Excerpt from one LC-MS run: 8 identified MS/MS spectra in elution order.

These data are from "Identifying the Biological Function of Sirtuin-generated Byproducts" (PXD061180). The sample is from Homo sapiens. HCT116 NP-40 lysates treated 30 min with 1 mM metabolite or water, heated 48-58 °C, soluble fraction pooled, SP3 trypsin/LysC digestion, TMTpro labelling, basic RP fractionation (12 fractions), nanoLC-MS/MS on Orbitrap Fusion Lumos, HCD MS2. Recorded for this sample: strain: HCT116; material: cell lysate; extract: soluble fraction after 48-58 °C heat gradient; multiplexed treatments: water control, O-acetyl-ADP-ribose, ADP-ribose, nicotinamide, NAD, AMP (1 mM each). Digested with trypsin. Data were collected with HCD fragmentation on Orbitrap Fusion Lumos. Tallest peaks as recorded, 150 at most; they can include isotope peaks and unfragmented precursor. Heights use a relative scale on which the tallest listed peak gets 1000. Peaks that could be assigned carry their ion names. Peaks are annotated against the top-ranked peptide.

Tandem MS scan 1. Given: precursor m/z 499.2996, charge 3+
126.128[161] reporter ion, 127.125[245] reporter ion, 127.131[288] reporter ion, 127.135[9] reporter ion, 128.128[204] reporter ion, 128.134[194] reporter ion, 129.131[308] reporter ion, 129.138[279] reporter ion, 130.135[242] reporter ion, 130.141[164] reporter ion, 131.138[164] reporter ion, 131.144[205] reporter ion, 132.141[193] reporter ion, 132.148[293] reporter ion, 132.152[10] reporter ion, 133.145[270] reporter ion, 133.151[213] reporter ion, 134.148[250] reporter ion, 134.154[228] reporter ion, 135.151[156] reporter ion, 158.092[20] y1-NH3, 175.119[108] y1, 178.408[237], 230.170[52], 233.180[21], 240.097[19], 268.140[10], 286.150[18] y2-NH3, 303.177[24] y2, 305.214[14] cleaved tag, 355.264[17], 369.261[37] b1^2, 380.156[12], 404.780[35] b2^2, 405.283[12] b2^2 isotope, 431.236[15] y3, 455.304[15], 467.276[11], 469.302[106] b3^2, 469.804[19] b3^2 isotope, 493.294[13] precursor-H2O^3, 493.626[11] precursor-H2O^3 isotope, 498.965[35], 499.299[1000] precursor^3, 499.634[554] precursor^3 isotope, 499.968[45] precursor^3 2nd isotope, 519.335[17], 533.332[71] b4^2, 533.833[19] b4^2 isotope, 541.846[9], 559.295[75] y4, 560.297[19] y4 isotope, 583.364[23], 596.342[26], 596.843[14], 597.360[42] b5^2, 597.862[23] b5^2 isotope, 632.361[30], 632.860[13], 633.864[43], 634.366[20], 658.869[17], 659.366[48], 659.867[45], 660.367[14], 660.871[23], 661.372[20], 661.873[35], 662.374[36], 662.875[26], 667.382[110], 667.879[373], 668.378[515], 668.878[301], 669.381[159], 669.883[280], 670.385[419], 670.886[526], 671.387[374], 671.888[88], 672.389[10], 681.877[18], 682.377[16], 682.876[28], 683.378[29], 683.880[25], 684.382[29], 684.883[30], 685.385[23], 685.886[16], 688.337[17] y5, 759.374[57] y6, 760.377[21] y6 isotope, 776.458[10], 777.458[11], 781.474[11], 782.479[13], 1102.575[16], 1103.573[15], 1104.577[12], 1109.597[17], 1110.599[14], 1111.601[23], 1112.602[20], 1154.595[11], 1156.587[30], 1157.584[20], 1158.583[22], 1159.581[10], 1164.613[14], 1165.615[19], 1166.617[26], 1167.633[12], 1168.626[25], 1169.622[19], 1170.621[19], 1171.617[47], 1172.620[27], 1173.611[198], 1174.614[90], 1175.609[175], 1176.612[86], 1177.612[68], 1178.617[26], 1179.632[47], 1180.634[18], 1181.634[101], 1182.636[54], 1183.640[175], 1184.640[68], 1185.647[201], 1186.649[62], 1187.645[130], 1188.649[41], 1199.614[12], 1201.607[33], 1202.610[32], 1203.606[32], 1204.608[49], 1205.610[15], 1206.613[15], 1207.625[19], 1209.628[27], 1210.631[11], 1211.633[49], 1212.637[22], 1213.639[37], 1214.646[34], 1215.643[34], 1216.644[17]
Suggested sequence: (+304.21)-K(+304.21)AEQQQR, 0.90
Calculated mass: 1494.8764 Da; Precursor error: +0.4 ppm; From protein: AT-rich interactive domain-containing protein 1A (ARID1A, O14497); Species: Homo sapiens

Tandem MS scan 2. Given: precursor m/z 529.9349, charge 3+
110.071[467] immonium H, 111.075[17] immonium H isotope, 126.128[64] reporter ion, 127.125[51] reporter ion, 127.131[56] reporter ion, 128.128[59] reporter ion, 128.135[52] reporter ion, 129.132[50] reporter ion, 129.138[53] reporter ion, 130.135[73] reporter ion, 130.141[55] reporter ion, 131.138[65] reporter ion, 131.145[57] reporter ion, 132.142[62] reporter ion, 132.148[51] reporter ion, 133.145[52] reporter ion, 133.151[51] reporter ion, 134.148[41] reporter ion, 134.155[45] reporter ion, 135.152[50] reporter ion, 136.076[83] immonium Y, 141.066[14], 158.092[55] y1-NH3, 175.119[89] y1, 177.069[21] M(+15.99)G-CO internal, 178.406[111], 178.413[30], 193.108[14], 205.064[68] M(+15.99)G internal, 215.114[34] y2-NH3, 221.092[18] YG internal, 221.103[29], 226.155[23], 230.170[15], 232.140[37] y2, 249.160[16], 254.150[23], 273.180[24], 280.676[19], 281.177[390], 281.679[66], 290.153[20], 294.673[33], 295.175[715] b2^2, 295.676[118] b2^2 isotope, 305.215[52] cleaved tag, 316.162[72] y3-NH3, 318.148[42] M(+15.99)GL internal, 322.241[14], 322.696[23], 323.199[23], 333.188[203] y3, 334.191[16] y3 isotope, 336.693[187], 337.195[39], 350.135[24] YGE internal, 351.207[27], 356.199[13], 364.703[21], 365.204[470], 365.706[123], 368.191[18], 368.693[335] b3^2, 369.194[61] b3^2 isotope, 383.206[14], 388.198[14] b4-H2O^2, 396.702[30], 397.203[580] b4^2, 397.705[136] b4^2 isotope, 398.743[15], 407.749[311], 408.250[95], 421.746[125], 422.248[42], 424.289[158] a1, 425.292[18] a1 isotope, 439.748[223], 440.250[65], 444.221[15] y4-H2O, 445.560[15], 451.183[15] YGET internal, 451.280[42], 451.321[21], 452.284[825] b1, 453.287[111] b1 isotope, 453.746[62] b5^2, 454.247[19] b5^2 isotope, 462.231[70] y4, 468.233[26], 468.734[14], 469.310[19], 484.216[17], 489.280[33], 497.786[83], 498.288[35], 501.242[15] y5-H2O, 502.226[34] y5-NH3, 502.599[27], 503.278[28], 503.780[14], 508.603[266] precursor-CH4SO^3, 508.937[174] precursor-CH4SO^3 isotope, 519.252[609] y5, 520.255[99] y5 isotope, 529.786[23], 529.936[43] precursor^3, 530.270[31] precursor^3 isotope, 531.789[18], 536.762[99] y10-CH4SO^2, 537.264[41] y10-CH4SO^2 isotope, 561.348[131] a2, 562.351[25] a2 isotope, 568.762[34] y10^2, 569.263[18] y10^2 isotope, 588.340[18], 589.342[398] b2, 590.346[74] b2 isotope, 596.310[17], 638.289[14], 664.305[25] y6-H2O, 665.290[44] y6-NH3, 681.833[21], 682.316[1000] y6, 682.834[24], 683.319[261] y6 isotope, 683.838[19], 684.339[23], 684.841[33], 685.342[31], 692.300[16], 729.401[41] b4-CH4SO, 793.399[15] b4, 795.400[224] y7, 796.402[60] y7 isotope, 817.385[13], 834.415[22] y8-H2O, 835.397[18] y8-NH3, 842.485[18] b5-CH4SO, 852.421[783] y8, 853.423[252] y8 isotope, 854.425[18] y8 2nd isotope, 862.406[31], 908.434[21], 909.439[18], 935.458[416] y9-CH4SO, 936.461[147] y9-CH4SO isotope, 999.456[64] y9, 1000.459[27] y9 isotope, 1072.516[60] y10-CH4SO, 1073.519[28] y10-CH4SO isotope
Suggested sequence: (+304.21)-FHM(+15.99)GLYGETGR, 0.99
Calculated mass: 1586.7836 Da; Precursor error: -0.5 ppm; From protein: Testis-expressed protein 264 (TEX264, Q9Y6I9); Species: Homo sapiens

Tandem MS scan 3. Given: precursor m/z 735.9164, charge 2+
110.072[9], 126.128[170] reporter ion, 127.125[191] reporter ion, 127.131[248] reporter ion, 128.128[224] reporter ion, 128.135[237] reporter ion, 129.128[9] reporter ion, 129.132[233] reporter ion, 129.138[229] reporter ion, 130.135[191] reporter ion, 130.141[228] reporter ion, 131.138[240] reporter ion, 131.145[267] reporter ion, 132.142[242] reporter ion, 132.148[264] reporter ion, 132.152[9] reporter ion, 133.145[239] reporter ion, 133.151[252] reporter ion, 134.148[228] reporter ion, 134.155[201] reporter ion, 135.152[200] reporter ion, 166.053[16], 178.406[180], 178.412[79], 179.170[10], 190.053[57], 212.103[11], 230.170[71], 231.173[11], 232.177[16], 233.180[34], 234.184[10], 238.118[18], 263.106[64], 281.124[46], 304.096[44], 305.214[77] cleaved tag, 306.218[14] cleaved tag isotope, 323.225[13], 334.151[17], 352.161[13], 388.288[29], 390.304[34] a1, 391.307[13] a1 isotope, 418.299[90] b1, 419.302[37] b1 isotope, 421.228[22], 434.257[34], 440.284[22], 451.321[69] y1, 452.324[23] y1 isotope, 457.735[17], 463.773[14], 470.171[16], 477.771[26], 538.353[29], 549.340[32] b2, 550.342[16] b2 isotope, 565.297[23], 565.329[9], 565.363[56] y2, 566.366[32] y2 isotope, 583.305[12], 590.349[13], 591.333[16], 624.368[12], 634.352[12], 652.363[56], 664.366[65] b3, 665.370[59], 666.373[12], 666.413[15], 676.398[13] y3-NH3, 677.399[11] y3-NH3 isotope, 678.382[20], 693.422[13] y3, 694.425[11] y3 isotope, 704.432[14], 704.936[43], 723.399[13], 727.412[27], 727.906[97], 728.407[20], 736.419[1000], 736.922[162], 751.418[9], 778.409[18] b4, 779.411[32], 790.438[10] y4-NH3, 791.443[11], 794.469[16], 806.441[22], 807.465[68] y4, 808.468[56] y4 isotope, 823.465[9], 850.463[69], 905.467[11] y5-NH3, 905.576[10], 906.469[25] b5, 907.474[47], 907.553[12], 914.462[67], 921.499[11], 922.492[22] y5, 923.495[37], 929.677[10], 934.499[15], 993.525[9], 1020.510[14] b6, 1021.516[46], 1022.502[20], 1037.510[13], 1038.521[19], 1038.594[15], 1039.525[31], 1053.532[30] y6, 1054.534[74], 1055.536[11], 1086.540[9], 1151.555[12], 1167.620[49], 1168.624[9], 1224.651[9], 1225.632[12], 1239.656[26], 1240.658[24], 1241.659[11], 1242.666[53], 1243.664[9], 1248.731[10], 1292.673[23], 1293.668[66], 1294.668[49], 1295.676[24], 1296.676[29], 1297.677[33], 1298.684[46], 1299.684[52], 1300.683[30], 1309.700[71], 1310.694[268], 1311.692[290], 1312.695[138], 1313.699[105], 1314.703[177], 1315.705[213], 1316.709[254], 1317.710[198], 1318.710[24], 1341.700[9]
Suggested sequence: (+304.21)-LMDNQNK(+304.21), 0.90
Calculated mass: 1469.8157 Da; Precursor error: +1.7 ppm; From protein: Cadherin-1 (CDH1, P12830); Species: Homo sapiens
Likely co-fragmented peptide: (+304.21)-EMLQQSK(+304.21), 2+, precursor 736.43. Ions: y2 538.353, b2 565.297, y3 666.413, b3 678.382, y4 794.469, b4 806.441, y5 907.553, b5 934.499, y6 1038.594

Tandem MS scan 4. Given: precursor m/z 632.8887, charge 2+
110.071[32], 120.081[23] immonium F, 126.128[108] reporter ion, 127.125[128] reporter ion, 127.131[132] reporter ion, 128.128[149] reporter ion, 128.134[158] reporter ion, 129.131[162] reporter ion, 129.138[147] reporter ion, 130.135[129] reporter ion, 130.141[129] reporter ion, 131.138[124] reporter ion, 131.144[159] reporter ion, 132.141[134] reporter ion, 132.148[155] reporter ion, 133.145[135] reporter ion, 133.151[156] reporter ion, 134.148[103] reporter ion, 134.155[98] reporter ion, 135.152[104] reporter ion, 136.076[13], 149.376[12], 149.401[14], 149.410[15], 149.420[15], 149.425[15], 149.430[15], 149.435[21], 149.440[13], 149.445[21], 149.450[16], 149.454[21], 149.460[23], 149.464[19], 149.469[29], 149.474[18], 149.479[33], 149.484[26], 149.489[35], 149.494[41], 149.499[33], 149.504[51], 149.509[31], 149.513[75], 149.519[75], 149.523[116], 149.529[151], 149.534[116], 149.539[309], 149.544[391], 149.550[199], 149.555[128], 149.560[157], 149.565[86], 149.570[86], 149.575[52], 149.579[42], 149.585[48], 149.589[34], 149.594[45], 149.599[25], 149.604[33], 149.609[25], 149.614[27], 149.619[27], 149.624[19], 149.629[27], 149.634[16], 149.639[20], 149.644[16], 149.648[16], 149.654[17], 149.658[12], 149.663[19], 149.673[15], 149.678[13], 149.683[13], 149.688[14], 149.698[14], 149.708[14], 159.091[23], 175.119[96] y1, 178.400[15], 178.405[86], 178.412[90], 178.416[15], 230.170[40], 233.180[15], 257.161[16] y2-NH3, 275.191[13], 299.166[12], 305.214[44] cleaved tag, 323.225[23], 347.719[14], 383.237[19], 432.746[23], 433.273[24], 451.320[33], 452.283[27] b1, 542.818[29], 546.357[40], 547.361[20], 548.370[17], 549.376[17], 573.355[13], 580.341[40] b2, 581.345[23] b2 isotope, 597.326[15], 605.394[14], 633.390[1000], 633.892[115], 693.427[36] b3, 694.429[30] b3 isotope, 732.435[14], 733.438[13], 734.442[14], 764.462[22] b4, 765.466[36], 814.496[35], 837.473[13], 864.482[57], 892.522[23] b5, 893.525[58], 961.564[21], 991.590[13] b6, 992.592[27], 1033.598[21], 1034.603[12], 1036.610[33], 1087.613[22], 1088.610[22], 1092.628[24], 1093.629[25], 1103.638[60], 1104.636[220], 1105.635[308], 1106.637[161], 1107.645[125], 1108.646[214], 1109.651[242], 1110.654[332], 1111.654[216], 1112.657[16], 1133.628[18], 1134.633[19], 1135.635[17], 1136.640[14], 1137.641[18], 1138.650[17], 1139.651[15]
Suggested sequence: (+304.21)-FQIAQVVR, 0.90
Calculated mass: 1263.7624 Da; Precursor error: +0.4 ppm; From protein: 7-methylguanosine phosphate-specific 5'-nucleotidase (NT5C3B, Q969T7); Species: Homo sapiens

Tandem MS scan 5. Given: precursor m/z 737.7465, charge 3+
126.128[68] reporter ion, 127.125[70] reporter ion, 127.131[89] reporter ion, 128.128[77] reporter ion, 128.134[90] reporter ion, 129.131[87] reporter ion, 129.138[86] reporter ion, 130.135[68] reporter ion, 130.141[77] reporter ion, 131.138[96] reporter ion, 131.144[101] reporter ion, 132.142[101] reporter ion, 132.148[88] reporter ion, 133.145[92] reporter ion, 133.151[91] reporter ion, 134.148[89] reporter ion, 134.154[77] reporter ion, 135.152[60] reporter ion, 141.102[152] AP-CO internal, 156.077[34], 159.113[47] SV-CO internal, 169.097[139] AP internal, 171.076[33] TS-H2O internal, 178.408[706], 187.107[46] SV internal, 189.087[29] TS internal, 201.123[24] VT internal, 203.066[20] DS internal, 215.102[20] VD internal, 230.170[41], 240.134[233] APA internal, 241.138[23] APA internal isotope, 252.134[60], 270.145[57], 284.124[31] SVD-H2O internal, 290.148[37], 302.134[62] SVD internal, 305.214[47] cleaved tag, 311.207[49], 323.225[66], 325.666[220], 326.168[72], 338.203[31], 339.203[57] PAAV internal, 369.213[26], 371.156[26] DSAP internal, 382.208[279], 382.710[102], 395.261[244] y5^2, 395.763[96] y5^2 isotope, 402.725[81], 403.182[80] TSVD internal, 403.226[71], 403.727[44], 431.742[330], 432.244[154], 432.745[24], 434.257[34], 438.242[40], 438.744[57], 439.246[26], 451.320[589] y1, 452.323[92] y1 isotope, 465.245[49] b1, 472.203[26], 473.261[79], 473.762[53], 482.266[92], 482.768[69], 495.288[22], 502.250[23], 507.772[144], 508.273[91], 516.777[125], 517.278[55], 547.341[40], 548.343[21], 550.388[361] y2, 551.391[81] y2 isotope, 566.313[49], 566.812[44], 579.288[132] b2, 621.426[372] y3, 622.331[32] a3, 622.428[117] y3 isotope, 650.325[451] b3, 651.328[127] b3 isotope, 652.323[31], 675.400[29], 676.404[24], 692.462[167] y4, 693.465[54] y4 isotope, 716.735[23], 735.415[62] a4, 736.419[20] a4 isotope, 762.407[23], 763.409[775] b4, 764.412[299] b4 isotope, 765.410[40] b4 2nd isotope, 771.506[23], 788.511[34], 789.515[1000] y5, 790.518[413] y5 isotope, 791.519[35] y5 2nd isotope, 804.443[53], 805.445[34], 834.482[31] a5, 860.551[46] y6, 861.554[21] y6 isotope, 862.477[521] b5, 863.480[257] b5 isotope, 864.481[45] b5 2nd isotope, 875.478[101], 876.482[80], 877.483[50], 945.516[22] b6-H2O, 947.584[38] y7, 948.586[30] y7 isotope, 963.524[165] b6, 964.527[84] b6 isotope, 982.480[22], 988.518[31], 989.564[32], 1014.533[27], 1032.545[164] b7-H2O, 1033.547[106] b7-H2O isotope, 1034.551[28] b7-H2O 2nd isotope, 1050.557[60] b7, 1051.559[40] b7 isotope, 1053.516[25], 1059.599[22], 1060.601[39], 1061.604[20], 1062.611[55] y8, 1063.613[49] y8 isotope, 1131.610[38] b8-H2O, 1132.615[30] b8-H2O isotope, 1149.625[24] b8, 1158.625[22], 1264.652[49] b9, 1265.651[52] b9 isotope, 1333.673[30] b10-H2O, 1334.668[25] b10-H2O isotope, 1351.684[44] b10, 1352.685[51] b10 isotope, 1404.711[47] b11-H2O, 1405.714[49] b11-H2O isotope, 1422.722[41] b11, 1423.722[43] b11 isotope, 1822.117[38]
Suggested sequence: (+304.21)-C(+57.02)NALVTSVDSAPAAVK(+304.21), 0.99
Calculated mass: 2210.2226 Da; Precursor error: -2.2 ppm; From protein: RAD51-associated protein 1 (RAD51AP1, Q96B01); Species: Homo sapiens

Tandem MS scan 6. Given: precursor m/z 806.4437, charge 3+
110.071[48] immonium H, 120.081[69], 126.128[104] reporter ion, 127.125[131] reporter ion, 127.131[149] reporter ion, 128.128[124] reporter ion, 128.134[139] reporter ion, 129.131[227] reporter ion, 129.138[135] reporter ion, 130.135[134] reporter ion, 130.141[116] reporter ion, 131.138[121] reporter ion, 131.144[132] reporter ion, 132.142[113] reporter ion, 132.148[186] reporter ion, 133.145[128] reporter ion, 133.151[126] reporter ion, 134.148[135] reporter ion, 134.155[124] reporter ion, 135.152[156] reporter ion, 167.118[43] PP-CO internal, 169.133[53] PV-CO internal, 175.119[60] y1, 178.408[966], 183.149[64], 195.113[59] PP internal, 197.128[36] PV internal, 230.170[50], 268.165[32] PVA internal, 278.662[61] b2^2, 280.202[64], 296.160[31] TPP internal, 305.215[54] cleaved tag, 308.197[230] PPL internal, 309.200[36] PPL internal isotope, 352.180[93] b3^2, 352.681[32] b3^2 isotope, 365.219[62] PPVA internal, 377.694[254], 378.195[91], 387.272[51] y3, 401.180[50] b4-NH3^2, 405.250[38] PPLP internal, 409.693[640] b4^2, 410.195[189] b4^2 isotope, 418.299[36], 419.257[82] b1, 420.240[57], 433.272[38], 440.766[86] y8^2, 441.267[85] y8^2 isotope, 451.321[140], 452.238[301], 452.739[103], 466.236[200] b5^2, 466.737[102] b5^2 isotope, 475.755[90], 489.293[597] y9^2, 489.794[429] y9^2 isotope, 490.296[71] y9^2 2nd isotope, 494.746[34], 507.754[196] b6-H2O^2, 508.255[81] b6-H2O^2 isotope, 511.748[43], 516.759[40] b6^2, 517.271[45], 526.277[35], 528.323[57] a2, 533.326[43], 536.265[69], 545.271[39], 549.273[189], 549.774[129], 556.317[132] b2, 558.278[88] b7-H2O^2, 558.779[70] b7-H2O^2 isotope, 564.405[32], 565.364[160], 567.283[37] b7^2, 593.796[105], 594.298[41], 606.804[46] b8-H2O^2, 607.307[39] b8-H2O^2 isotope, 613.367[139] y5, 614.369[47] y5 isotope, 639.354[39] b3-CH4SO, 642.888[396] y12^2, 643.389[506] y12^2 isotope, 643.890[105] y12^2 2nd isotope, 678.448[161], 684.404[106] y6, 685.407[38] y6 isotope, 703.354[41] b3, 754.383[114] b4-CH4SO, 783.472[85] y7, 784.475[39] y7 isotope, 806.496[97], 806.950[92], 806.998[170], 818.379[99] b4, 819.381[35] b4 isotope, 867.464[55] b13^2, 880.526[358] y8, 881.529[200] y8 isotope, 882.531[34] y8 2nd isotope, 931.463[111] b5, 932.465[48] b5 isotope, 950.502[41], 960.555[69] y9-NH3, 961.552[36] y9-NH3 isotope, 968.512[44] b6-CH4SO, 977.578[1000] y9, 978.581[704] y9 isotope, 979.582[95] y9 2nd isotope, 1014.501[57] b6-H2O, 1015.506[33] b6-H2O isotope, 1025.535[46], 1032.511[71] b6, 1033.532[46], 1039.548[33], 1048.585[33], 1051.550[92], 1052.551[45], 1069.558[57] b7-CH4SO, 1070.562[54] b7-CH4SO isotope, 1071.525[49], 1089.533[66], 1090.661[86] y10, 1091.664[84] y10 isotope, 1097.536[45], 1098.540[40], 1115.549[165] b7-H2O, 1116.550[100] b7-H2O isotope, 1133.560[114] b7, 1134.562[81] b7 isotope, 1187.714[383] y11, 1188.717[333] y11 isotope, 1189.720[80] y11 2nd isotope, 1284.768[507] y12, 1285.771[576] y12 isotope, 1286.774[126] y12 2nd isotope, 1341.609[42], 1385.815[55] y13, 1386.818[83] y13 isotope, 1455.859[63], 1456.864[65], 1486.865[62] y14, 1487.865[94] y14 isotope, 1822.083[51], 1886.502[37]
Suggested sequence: (+304.21)-NHM(+15.99)DITTPPLPPVAPEVLR, 0.99
Calculated mass: 2416.3109 Da; Precursor error: -0.7 ppm; From protein: Constitutive coactivator of PPAR-gamma-like protein 1 (FAM120A, Q9NZB2); Species: Homo sapiens

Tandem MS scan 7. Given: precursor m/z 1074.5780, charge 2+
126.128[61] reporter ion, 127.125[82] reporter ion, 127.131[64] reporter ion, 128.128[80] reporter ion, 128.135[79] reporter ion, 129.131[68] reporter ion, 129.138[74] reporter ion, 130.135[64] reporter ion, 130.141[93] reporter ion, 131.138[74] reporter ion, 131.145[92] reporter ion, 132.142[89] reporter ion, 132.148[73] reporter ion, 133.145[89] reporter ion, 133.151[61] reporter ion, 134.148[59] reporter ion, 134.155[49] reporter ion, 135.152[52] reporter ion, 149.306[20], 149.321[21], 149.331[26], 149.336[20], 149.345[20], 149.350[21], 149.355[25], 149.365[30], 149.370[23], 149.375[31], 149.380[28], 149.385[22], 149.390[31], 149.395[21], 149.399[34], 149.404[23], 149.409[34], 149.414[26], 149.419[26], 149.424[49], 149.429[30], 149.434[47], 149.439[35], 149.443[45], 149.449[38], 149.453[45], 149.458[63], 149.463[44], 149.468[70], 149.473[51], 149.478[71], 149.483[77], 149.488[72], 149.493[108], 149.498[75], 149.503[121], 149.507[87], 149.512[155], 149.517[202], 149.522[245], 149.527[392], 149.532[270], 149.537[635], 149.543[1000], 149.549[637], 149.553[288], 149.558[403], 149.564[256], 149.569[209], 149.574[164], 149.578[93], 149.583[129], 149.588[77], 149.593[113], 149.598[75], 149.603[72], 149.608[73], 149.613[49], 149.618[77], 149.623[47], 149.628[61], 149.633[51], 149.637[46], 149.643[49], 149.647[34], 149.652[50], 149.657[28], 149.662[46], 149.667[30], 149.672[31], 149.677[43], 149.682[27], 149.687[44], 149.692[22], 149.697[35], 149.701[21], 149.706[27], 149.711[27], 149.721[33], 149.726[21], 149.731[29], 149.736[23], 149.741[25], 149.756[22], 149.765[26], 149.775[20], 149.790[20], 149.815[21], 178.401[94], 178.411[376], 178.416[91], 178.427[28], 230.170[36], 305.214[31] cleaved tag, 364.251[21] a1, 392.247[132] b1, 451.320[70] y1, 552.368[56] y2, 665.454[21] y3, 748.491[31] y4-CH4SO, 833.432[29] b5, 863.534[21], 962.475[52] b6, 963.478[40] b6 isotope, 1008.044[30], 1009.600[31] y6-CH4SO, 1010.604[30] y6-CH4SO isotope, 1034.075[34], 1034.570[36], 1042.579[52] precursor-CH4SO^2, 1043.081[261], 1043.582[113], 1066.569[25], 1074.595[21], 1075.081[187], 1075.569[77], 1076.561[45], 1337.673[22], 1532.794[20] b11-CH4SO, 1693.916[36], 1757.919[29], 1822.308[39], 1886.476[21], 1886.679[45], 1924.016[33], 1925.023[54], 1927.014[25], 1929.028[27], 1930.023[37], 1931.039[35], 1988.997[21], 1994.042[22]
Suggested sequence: (+304.21)-SPNTEEIFNM(+15.99)LTK(+304.21), 0.90
Calculated mass: 2147.1430 Da; Precursor error: -0.7 ppm; From protein: Transcription elongation factor SPT6 (SUPT6H, Q7KZ85); Species: Homo sapiens

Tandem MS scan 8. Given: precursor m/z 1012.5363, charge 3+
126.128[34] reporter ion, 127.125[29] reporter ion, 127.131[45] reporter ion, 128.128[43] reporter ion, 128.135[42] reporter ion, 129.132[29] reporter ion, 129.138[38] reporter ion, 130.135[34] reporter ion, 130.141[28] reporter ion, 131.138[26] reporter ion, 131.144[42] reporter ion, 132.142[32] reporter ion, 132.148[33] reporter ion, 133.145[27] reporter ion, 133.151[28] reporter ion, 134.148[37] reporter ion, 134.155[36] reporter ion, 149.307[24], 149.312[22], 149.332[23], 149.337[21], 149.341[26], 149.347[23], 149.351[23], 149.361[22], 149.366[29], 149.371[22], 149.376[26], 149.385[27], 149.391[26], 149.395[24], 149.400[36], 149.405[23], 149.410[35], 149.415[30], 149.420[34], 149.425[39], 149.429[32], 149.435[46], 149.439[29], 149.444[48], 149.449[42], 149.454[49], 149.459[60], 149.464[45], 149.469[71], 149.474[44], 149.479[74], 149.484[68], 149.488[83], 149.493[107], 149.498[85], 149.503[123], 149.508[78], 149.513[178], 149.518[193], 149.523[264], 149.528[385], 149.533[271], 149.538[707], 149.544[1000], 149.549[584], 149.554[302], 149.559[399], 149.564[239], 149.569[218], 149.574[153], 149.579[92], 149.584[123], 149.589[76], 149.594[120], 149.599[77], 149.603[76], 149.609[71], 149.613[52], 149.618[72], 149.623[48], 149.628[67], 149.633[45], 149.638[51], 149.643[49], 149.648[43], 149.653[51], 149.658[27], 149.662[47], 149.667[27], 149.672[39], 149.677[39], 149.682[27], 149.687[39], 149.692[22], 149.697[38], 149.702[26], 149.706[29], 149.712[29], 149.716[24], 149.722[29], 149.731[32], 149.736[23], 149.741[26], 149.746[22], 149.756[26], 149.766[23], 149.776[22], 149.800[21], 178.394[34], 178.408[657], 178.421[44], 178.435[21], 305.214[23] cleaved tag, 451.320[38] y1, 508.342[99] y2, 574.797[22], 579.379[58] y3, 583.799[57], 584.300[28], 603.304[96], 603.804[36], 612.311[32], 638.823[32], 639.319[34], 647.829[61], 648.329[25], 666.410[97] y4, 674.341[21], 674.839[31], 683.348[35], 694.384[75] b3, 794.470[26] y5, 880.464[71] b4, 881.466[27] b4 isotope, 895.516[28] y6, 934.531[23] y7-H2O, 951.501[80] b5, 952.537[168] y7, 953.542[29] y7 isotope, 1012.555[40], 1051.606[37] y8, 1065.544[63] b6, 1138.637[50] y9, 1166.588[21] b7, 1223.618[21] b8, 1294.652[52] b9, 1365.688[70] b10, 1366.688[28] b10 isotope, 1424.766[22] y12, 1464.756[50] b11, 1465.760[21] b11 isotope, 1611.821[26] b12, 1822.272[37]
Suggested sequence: (+304.21)-NFQWANTGAAVFGTQSVGTQSAGK(+304.21), 0.90
Calculated mass: 3034.5758 Da; Precursor error: +3.7 ppm; From protein: E3 SUMO-protein ligase RanBP2 (RANBP2, P49792); Species: Homo sapiens